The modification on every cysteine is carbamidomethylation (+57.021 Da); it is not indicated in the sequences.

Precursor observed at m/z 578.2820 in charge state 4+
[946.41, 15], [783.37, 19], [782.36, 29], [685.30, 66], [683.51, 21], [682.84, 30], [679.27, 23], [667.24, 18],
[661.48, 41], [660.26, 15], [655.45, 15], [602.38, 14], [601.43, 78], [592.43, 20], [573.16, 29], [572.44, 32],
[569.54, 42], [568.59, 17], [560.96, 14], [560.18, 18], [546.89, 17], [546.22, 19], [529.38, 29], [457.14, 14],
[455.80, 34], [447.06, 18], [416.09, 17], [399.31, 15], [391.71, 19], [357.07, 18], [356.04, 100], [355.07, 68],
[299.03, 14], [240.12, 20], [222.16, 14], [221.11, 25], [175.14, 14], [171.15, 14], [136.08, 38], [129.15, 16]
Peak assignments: 175.14 y1 +R, 667.24 y6, 782.36 y7 +N[Deamidated], 391.71 y7^2, 529.38 y9^2 +FQ, 601.43 y11^2 +GS, 682.84 y12^2 +Y, 661.48 y18^3, 685.30 y19^3 +A, 946.41 b10, 399.31 y3-NH3, 240.12 b3-H2O, 546.22 b11-H2O^2, 416.09 b5 or y3, 455.80 y12^3 or y8^2, 592.43 y5-H2O or y11-H2O^2, 136.08 imm Y, 783.37 y7 isotope
Candidate: GSLASDKDTAYGSFQN[Deamidated]GHGIKR
Confidence in the match: 0.95
Molecular formula: C98H152N30O35
Precursor error: -2.1 ppm
Share of listed intensity explained: 48%
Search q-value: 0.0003
Protein: Dedicator of cytokinesis protein 11 (Dock11, A2AF47)
Location: 1213-1234
Protein's organism: Mus musculus
Measured neutral mass: 2309.099 Da
Order not shown by the fragments: G1-L3, S5-A10, G12-S13, F14-Q15, G17-K21

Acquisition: The sample is from Mus musculus. The study asks how the piRNA-guided protein MIWI2 directs de novo DNA methylation of young transposable elements in male foetal germ cells. Anti-HA affinity purifications from foetal testes of mice carrying HA-tagged SPOCD1 were compared with the same purification from wild-type testes to find SPOCD1-associated proteins, with lysates treated with benzonase. The sample: material: foetal testis; time: embryonic day 16.5; genotype: Spocd1 HA-tagged (Spocd1HA/+); treatment: benzonase; extract: anti-HA immunoprecipitation. Proteolytic enzyme: trypsin. Mass spectrometer Orbitrap Fusion Lumos, fragmentation HCD. Fragment masses are of low resolution, good to about 0.5 m/z.